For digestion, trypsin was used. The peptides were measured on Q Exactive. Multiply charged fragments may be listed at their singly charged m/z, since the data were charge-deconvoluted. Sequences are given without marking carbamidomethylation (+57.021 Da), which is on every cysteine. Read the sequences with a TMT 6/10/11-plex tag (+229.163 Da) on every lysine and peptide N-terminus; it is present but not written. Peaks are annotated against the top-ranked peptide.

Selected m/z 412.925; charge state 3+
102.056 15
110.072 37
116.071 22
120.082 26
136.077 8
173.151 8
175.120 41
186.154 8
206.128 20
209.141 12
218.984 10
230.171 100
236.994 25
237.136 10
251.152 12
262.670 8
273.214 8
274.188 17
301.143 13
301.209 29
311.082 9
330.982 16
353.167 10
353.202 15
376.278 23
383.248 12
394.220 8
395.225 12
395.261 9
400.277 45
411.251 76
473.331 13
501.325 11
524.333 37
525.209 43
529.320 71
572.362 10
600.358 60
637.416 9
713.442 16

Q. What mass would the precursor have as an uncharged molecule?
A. 1235.753 Da, calculated as (m/z − 1.00728) × 3.

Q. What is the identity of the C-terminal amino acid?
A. R, arginine.

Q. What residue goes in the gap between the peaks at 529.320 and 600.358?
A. Taking the difference yields 71.038, in agreement with alanine (A), residue mass 71.037.

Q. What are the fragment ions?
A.
102.06  immonium E
110.07  immonium H
175.12  y1
206.13  y3^2+
209.14  int HV-CO
230.17  whole tag
237.14  int HV
251.15  int LH
262.67  y4^2+
273.21  a1
274.19  y2
301.21  b1
394.22  y3-NH3
400.28  b2
411.25  y3
501.33  a3
524.33  y4
529.32  b3
572.36  a4
600.36  b4
637.42  y5
713.44  b5

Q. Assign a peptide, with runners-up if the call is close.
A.
- AVEALLHVR [99%]

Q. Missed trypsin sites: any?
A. None were missed.